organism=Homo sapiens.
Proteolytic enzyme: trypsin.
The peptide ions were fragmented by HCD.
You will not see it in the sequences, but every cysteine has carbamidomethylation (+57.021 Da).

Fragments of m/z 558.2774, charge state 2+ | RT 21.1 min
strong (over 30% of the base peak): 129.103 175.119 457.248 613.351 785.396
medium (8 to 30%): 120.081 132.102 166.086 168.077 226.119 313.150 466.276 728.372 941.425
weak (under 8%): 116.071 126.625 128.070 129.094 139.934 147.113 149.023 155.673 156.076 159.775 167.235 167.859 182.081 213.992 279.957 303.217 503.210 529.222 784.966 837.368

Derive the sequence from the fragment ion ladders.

With m/z 558.2774 and charge 2+, the precursor has a neutral mass of 1114.540 Da.

y ladder, starting at 19.018 for water plus a proton, read from the C-terminus:
y1 175.119: +156.101 = R
y2 303.217: +128.098 = K
y3 466.276: +163.059 = Y
y4 613.351: +147.075 = F
y5 728.372: +115.021 = D
y6 785.396: +57.024 = G
Final y -> MH+: 330.15 = an open gap

Reading, N- to C-terminus: [gap 330.15]GDFYKR (unresolved stretches are given as masses).

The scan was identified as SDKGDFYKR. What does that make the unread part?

Gap 330.15 -> SDK (330.154)
Whole peptide: calculated 1114.541 Da, measured 1114.540.

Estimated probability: 0.99
Fragment assignments: imm F = 120.08 | y1 = 175.12 | y2 = 303.22 | b3-H2O = 313.15 | y7++ = 457.25 | y3 = 466.28 | b5 = 503.21 | y4 = 613.35 | y5 = 728.37 | y6 = 785.40